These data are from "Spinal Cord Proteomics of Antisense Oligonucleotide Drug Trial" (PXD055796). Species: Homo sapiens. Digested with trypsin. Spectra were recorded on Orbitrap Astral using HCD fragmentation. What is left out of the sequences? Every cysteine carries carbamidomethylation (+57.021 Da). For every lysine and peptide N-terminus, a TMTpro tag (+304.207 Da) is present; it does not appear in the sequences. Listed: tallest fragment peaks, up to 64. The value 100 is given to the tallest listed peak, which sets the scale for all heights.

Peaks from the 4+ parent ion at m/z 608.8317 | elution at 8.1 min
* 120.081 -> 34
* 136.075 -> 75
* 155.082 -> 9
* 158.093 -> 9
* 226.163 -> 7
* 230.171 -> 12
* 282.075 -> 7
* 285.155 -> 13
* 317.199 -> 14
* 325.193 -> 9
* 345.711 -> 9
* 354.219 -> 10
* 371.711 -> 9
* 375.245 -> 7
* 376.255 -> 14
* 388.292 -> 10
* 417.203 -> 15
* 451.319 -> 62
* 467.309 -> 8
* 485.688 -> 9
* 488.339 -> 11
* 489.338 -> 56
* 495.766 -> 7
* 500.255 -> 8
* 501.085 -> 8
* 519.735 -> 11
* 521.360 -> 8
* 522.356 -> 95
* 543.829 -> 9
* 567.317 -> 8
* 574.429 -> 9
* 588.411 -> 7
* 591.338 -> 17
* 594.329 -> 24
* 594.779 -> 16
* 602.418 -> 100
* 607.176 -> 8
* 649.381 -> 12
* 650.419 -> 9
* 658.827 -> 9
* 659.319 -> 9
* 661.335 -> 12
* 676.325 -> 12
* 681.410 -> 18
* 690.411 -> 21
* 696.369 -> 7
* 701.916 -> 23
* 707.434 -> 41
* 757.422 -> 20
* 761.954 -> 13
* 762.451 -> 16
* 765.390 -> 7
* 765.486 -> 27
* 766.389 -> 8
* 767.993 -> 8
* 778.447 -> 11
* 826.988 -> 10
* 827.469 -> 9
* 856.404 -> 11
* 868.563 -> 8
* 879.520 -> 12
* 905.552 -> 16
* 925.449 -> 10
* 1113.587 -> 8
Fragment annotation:
451.32 → y1 +K
226.16 → y1²⁺
522.36 → y2 +A
650.42 → y3 +Q
707.43 → y4 +G
354.22 → y4²⁺
376.26 → b1 +A
489.34 → b2 +I
602.42 → b3 +I
765.49 → b4 +Y
879.52 → b5 +N
317.20 → y3-NH3²⁺
690.41 → y4-NH3
345.71 → y4-NH3²⁺
574.43 → a3
285.16 → QVG internal
120.08 → F immonium
136.08 → Y immonium
Rank 1: AIIYNNNEDFQVGQAK - 99%
Formula: C96[13C]14H172N24[15N]4O33 | Precursor mass error: -0.6 ppm | Intensity explained: 54% | Bonds covered: 9 of 15 | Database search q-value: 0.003 | From protein: Transketolase (TKT, P29401) | Residues: 478-493 | Species: Homo sapiens | Precursor neutral mass: 2431.298 Da | Cleavage: one end was not made by the enzyme | Order not fixed by the main ion series: N6-V12